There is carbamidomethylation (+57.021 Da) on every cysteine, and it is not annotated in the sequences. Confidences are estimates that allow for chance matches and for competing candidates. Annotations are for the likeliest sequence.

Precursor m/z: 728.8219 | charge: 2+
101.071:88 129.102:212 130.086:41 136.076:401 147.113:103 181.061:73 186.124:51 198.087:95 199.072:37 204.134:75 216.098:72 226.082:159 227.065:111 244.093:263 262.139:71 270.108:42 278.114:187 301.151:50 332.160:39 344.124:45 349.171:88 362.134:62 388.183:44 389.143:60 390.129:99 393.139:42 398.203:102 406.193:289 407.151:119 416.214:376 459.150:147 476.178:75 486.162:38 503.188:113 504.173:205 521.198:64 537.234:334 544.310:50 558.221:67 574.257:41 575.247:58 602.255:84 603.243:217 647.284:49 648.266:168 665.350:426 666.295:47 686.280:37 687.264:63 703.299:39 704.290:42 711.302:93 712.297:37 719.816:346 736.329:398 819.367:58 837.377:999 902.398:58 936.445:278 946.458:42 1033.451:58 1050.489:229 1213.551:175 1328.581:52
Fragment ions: {"y1": 147.113, "y2": 262.139, "y3": 349.171, "y4": 406.193, "y5": 537.234, "y7": 736.329, "y8": 837.377, "y9": 936.445, "y10": 1050.489, "y11": 1213.551, "y12": 1328.581, "b2": 244.093, "b4": 521.198, "y1-H2O": 129.102, "y1-NH3": 130.086, "y4-H2O": 388.183, "y6-H2O": 647.284, "y6-NH3": 648.266, "y8-H2O": 819.367, "b2-H2O": 226.082, "b2-NH3": 227.065, "b3-H2O": 389.143, "b3-NH3": 390.129, "b4-H2O": 503.188, "b4-NH3": 504.173, "b5-H2O": 602.255, "b5-NH3": 603.243, "b6-H2O": 703.299, "b6-NH3": 704.290, "b8-H2O": 902.398, "a1": 101.071, "a2": 216.098, "prec-H2O 2+": 719.816, "internal YN": 278.114, "internal TAQ": 301.151, "internal DYN": 393.139, "Y immonium": 136.076}
Matches:
  QDYNVTAQMGSDK	99%
Elemental formula: C59H93N17O24S; Precursor mass error: -0.5 ppm; Share of listed intensity explained: 72%; Cleavages seen: 11 of 12; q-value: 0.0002; Source protein: Putative RagA protein (PBR_0001, D8DXH1)

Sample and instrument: Sample source (organism): Segatella baroniae B14. Sample details: strain: B14; material: cells; medium: M2-B. Proteins were subjected to digestion with trypsin. MS/MS on Q Exactive HF, fragmentation by HCD.